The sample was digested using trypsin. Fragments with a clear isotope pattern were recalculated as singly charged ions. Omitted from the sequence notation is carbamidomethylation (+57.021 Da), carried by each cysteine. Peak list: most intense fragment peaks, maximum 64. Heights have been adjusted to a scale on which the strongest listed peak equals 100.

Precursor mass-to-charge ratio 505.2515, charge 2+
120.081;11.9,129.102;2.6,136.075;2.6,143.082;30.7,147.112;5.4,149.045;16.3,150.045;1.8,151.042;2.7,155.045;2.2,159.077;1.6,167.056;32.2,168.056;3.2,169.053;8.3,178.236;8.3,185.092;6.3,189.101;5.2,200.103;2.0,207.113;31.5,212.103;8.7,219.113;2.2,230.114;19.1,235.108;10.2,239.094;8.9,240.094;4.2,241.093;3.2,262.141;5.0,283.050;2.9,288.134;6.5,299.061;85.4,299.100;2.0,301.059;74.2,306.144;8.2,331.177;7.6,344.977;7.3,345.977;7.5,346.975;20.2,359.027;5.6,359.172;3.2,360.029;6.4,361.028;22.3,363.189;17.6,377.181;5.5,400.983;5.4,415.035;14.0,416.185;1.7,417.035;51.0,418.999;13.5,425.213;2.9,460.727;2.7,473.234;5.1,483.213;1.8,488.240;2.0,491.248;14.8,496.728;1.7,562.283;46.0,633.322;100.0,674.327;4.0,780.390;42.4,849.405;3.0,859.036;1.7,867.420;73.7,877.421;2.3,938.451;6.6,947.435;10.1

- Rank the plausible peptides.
  AASFAAQTDK
P(correct): 99%
Lower-ranked matches: none in contention

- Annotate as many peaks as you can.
  120.081 is immonium F, 129.102 is y1-H2O, 143.082 is b2, 147.112 is y1, 159.077 is int AS, 200.103 is int AQ, 207.113 is int SF-CO, 212.103 is b3-H2O, 219.113 is int FA, 230.114 is b3, 235.108 is int SF, 262.141 is y2, 288.134 is int ASF-H2O, 306.144 is int ASF, 359.172 is b4-H2O, 363.189 is y3, 377.181 is b4, 425.213 is y8-H2O^2, 460.727 is y9-H2O^2, 473.234 is y4-H2O, 491.248 is y4, 562.283 is y5, 633.322 is y6, 780.390 is y7, 849.405 is y8-H2O, 867.420 is y8, 938.451 is y9